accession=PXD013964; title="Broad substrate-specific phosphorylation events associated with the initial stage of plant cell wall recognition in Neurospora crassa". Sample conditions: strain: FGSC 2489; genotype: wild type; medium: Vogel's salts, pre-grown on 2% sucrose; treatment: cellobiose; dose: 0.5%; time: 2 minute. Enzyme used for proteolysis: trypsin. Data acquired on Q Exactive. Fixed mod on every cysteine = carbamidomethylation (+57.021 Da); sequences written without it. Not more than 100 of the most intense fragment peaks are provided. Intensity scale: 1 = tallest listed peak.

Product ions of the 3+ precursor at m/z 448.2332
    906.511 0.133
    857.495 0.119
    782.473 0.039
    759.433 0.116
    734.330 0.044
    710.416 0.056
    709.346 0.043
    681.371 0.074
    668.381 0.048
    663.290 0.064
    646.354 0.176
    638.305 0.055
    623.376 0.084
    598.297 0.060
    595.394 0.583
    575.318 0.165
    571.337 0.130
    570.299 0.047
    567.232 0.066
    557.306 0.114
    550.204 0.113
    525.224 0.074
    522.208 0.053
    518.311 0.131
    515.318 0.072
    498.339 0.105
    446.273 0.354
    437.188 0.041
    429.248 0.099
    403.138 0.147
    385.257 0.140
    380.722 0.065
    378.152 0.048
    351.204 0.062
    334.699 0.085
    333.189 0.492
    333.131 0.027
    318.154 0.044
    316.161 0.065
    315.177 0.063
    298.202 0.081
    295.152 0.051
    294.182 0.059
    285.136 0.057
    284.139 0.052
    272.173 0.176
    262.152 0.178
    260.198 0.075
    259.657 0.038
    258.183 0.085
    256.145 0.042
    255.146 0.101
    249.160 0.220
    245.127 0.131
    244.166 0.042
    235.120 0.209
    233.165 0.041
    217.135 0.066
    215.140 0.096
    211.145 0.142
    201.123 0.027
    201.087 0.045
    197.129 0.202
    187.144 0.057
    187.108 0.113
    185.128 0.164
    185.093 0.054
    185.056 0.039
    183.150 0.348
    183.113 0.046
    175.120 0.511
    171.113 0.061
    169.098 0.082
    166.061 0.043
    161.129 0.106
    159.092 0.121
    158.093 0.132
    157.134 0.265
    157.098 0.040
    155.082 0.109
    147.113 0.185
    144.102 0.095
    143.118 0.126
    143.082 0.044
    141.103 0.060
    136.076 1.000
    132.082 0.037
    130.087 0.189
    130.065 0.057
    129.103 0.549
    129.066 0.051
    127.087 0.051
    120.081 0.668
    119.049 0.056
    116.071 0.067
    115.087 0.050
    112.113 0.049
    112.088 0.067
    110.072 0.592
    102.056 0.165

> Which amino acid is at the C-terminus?
That is arginine (R).

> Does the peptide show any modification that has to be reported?
No, none to report.

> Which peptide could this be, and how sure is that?
NGGAHFLAEIASR
Estimated confidence: almost certain, 99%

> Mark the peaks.
102.056,immonium E
110.072,immonium H
112.088,immonium R-NH3
120.081,immonium F
158.093,y1-NH3
175.120,y1
245.127,y2-NH3
262.152,y2
315.177,y3-H2O
316.161,y3-NH3
333.189,y3
429.248,y4-NH3
437.188,b5
446.273,y4
557.306,y5-H2O
567.232,b6-NH3
575.318,y5
646.354,y6
759.433,y7
906.511,y8

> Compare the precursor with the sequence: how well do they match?
That is an error of -0.9 ppm, since the calculated m/z is 448.2336.

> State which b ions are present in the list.
b5.